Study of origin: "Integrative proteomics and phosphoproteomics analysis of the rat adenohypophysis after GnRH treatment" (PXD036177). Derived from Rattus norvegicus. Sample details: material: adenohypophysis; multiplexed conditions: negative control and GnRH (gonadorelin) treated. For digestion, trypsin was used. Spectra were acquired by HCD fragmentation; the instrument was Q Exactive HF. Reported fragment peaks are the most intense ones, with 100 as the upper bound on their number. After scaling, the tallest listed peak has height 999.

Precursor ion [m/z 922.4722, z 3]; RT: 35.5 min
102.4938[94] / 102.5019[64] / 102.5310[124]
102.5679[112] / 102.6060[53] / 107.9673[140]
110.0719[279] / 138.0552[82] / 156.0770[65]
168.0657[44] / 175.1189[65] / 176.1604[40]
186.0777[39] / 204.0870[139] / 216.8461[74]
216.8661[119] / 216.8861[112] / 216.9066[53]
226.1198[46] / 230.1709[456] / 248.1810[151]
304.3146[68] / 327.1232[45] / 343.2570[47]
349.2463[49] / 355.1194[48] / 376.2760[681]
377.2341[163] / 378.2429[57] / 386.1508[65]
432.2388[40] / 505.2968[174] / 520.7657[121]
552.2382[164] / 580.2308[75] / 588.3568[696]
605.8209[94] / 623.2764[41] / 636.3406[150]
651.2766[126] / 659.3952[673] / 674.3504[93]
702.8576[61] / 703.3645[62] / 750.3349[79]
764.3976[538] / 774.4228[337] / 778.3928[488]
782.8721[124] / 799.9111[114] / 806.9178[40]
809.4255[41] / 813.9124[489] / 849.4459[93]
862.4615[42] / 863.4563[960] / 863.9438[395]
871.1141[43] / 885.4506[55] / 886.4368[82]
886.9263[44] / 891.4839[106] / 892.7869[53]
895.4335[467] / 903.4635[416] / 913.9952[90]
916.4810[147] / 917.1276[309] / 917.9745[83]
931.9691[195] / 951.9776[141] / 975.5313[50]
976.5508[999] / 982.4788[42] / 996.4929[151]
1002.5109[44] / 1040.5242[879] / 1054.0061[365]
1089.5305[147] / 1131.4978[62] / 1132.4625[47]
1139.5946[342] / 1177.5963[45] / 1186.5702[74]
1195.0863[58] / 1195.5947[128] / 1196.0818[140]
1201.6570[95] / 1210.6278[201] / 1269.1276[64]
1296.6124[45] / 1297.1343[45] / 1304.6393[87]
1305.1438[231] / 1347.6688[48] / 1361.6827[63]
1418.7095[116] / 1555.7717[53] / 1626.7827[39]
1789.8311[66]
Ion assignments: y1 +K[TMT6plex] (376.2760); y3 +PD (588.3568); y4 +A (659.3952); y5 +D (774.4228); y6 +E (903.4635); y7 +H (1040.5242); y7^2+ (520.7657); y8 +V (1139.5946); y9 +A (1210.6278); y9^2+ (605.8209); y10 +H (1347.6688); y10^2+ (674.3504); y11^2+ +G (702.8576); y12^2+ +C[Carbamidomethyl] (782.8721); y14 +PQ (1789.8311); y14^2+ (895.4335); y15^2+ +L (951.9776); y19^2+ (1195.0863); b1 +[TMT6plex]-F (377.2341); b2 +Q (505.2968); b3 +M (636.3406); b4 +Q (764.3976); b5 +V (863.4563); b6 +L (976.5508); b8 +PQ (1201.6570); b9 +C[Carbamidomethyl] (1361.6827); b10 +G (1418.7095); b11 +H (1555.7717); b11^2+ (778.3928); b12 +A (1626.7827); b12^2+ (813.9124); b14^2+ +VH (931.9691); b15^2+ +E (996.4929); b16^2+ +D (1054.0061); b17^2+ +A (1089.5305); y6-H2O (885.4506); y6-NH3 (886.4368); y14-NH3^2+ (886.9263); b19-H2O^2+ (1186.5702); a1 (349.2463); prec-H2O^3+ (916.4810); int(PQ) (226.1198); int(C[Carbamidomethyl]GH) (355.1194); int(PQC[Carbamidomethyl]) (386.1508); int(PQC[Carbamidomethyl]GH) (580.2308); H immonium (110.0719); intact tag (230.1709); y11^2+ iso1 (703.3645); y19^2+ iso1 (1195.5947)
Candidate: [TMT6plex]-FQMQVLPQC[Carbamidomethyl]GHAVHEDAPDK[TMT6plex]
ID confidence: confident
Mods: a TMT 6/10/11-plex tag on the N-terminus, carbamidomethylation on C9 and a TMT 6/10/11-plex tag on K20
Precursor mass error: +4.2 ppm
Intensity explained: 73%
Cleavages seen: 17 of 19
From protein: Protein phosphatase methylesterase 1 (Ppme1, Q4FZT2)
Order not fixed by the main ion series: P7-Q8, P18-D19